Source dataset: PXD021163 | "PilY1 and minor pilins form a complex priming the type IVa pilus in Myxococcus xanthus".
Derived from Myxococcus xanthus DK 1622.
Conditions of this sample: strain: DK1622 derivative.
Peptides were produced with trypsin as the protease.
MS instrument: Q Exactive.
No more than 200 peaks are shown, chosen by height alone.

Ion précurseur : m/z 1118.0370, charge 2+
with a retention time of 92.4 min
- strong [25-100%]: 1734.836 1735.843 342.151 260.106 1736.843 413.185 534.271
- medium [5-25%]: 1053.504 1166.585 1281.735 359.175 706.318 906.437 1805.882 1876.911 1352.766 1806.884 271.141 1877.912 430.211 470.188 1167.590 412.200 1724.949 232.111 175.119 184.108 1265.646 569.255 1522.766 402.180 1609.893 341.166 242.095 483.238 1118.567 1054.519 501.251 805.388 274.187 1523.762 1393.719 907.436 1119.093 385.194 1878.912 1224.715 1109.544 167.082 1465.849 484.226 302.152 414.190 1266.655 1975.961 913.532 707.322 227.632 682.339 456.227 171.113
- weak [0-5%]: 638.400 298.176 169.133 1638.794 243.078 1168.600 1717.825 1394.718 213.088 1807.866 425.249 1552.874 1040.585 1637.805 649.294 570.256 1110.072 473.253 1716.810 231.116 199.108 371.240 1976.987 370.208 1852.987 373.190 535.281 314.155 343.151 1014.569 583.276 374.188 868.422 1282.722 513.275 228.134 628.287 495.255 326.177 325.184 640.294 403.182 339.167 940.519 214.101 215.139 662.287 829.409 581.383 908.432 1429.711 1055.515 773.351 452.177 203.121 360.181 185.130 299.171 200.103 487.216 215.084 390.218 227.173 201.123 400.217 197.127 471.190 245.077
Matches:
* QMVAAPDEQVLFTVGDMEVR [90%]
Mods: none
Mass error: -5.2 ppm
Bonds covered: 17 of 19
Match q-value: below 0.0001
Annotated peaks: 171.11: int(VA); 175.12: y1; 201.12: int(TV); 203.12: int(MV-CO); 213.09: int(PD); 228.13: int(QV); 231.12: int(MV); 232.11: a2; 242.10: b2-H2O; 243.08: b2-NH3; 245.08: int(DE); 260.11: b2; 274.19: y2; 302.15: int(MVA); 341.17: b3-H2O; 342.15: b3-NH3; 343.15: b3-NH3 isotope; 359.18: b3; 360.18: b3 isotope; 373.19: int(MVAA); 412.20: b4-H2O; 413.19: b4-NH3; 414.19: b4-NH3 isotope; 430.21: b4; 470.19: int(PDEQ); 471.19: int(PDEQ) isotope; 473.25: a5; 483.24: b5-H2O; 484.23: b5-NH3; 501.25: b5; 534.27: y4; 569.26: int(PDEQV); 570.26: int(PDEQV) isotope; 649.29: y5; 682.34: int(PDEQVL); 706.32: y6; 707.32: y6 isotope; 805.39: y7; 906.44: y8; 907.44: y8 isotope; 908.43: y8 2nd isotope; 1053.50: y9; 1109.54: precursor-NH3 2+; 1166.59: y10; 1167.59: y10 isotope; 1168.60: y10 2nd isotope; 1265.65: y11; 1266.66: y11 isotope; 1393.72: y12; 1394.72: y12 isotope; 1522.77: y13; 1523.76: y13 isotope; 1637.81: y14; 1638.79: y14 isotope; 1716.81: y15-H2O; 1717.83: y15-NH3; 1734.84: y15; 1735.84: y15 isotope; 1736.84: y15 2nd isotope; 1805.88: y16; 1806.88: y16 isotope; 1876.91: y17; 1877.91: y17 isotope; 1878.91: y17 2nd isotope; 1975.96: y18